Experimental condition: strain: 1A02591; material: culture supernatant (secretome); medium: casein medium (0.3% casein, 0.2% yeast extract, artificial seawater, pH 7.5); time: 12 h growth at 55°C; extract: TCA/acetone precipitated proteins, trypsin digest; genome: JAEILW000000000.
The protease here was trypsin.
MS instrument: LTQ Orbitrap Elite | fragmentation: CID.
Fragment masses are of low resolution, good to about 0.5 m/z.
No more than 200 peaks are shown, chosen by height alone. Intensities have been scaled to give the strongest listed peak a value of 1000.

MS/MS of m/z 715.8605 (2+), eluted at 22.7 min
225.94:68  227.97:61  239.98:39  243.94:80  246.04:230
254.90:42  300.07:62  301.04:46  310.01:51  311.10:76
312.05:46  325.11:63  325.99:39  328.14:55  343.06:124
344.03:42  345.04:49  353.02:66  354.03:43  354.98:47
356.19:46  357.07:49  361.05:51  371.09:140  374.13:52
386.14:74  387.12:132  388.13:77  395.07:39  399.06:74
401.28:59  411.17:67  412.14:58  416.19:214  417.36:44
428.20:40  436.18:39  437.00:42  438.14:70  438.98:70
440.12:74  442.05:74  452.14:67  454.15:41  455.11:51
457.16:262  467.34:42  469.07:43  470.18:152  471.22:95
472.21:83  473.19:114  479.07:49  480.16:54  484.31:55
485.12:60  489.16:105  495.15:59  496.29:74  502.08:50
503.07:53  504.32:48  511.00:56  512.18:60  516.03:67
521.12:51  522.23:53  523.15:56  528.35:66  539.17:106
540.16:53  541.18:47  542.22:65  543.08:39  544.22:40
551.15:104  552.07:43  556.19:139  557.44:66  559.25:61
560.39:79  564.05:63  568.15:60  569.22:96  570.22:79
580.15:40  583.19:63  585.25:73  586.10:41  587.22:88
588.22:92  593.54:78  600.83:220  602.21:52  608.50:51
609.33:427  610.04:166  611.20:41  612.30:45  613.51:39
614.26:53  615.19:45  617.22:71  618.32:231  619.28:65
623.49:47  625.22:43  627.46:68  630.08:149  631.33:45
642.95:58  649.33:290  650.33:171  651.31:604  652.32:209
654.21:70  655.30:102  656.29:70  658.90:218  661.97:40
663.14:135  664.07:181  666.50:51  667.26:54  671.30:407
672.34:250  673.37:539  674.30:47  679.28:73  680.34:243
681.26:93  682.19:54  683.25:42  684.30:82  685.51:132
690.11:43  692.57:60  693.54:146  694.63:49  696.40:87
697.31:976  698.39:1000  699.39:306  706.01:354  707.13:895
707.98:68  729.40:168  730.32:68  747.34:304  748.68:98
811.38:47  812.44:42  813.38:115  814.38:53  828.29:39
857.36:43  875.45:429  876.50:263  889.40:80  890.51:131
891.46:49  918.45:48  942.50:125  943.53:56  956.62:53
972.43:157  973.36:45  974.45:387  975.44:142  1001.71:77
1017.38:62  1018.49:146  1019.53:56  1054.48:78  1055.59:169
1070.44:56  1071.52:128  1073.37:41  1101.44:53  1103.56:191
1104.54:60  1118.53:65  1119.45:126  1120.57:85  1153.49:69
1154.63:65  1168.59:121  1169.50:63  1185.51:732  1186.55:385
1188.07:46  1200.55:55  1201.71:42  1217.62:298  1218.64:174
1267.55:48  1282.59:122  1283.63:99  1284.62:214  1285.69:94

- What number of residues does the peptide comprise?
  Peptide length = 12 residues.

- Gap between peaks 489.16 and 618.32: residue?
  Gap 129.16: glutamate (E), residue mass 129.04.

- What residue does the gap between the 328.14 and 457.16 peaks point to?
  Measured gap 129.02 versus residue mass 129.04: a match to glutamate (E).

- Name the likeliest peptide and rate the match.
  * NVNEVKEEQDVK | 0.99

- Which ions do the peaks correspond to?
  707.13: p-H2O^2+ | 1185.51: b10 | 875.45: y7 | 609.33: y10^2+ | 974.45: y8 | 1186.55: b10 M+1 | 747.34: y6 | 1217.62: y10 | 876.50: y7 M+1 | 457.16: b4 | 618.32: y5 | 246.04: y2 | 658.90: y11^2+ | 1284.62: b11 | 1103.56: y9 | 1218.64: y10 M+1 | 975.44: y8 M+1 | 556.19: b5 | 942.50: b8 | 1168.59: b10-NH3 | 813.38: b7 | 539.17: b5-NH3 | 489.16: y4 | 1285.69: b11 M+1 | 684.30: b6 | 311.10: b3-NH3 | 440.12: b4-NH3 | 619.28: y5 M+1 | 1169.50: b10-NH3 M+1 | 1104.54: y9 M+1 | 943.53: b8 M+1 | 1070.44: b9 | 328.14: b3 | 1200.55: y10-NH3 | 814.38: b7 M+1 | 1267.55: b11-NH3 | 1201.71: y10-NH3 M+1

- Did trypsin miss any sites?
  Number missed: 1, directly after K6.

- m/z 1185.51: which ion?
  mz=1185.51; ion=b10; description=the first 10 residues (NVNEVKEEQD), charge 1+

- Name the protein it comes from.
  Putative Zn-dependent peptidase (HNR31_003375, A0A7V9Z9H2), residues 244 to 255.

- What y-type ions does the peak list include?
  y2, y4, y5, y6, y7, y8, y9, y10 and y11.